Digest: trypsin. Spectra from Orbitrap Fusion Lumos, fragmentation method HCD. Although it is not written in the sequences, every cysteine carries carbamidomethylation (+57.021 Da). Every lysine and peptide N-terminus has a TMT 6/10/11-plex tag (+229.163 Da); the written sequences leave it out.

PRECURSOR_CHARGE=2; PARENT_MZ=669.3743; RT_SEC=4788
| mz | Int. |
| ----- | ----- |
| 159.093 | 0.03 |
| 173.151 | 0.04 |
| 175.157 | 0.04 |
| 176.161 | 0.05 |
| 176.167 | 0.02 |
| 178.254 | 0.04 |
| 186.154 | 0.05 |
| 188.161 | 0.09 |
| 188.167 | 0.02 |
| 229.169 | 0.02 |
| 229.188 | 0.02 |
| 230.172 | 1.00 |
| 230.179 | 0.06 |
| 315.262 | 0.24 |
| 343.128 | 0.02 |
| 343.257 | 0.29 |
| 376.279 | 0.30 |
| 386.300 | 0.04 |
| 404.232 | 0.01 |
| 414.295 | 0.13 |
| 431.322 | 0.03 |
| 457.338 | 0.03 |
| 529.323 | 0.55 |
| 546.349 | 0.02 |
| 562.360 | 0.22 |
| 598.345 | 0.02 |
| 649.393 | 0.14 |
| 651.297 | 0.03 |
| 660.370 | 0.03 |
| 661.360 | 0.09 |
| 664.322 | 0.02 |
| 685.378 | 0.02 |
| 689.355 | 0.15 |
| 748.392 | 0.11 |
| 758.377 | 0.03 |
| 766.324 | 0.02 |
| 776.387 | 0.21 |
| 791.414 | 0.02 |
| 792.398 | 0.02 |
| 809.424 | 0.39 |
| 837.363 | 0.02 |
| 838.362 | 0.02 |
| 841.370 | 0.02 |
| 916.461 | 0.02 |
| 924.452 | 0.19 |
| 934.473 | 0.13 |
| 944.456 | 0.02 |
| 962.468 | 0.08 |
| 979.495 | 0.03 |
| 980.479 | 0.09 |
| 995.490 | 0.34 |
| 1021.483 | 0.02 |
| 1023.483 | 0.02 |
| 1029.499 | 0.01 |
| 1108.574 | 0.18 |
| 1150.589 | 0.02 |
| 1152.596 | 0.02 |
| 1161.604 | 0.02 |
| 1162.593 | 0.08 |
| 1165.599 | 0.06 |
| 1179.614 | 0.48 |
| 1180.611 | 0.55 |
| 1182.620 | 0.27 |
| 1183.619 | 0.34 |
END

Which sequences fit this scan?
{"LADCSWK": 0.99}

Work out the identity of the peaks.
| m/z | ion |
|---|---|
| 376.28 | y1+ |
| 562.36 | y2+ |
| 649.39 | y3+ |
| 809.42 | y4+ |
| 924.45 | y5+ |
| 995.49 | y6+ |
| 343.26 | b1+ |
| 414.30 | b2+ |
| 529.32 | b3+ |
| 689.36 | b4+ |
| 776.39 | b5+ |
| 962.47 | b6+ |
| 791.41 | y4-H2O+ |
| 792.40 | y4-NH3+ |
| 758.38 | b5-H2O+ |
| 944.46 | b6-H2O+ |
| 315.26 | a1+ |
| 386.30 | a2+ |
| 661.36 | a4+ |
| 748.39 | a5+ |
| 934.47 | a6+ |
| 660.37 | precursor-H2O++ |
| 159.09 | W immonium |
| 230.17 | cleaved tag |

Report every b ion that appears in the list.
b1, b2, b3, b4, b5 and b6.

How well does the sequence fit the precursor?
The m/z should be 669.3680 in theory, so the error is +9.4 ppm.

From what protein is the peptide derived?
DNA gyrase subunit B (gyrB, B8FXX0), residues 418 to 424.